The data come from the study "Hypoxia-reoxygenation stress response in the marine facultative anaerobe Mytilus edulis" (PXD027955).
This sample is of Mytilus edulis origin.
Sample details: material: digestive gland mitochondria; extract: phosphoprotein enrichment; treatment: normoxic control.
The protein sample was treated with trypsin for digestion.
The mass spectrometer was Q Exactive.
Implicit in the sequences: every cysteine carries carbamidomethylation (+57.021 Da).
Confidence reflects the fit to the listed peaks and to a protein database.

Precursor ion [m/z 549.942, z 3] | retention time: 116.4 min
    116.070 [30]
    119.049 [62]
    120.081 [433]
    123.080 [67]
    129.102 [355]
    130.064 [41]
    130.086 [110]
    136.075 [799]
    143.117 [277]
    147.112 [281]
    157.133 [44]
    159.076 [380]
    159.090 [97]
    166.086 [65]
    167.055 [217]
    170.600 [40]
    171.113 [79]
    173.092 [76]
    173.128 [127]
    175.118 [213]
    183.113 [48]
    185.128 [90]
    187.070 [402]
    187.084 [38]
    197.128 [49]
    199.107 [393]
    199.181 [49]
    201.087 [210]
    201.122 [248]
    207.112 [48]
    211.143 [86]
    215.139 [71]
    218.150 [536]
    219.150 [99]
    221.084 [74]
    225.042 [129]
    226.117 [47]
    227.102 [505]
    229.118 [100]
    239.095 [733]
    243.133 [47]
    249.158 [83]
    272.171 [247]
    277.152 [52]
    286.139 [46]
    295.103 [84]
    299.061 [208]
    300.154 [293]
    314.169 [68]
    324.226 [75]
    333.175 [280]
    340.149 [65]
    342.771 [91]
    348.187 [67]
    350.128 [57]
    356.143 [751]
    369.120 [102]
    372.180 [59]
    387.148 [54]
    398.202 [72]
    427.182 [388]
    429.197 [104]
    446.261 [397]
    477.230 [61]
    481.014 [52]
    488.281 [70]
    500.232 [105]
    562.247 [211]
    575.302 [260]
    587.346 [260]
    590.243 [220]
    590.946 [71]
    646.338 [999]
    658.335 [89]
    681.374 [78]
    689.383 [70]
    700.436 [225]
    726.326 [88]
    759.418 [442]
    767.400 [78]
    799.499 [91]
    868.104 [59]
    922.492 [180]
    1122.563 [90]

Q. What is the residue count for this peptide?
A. The peptide is 15 residues long.

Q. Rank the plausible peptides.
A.
1. DALPEEAYIAELDAK	0.99

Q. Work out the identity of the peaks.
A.
m/z 129.102: y1-H2O
m/z 130.086: y1-NH3
m/z 136.075: imm. Y
m/z 147.112: y1
m/z 159.076: a2
m/z 187.070: b2
m/z 201.122: y2-NH3
m/z 218.150: y2
m/z 300.154: b3
m/z 314.169: int. IAE
m/z 333.175: y3
m/z 356.143: int. PEE
m/z 427.182: int. PEEA
m/z 429.197: int. AELD
m/z 446.261: y4
m/z 477.230: int. EAYI
m/z 575.302: y5
m/z 590.243: int. PEEAY
m/z 646.338: y6
m/z 726.326: b7
m/z 759.418: y7
m/z 922.492: y8
m/z 1122.563: y10

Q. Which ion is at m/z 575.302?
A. m/z 575.302 is due to y5, that is, the last 5 residues (ELDAK), charge 1+.

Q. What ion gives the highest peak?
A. The ion y6 gives the peak at m/z 646.338; it corresponds to the last 6 residues (AELDAK), charge 1+.

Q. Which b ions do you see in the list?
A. b2, b3 and b7.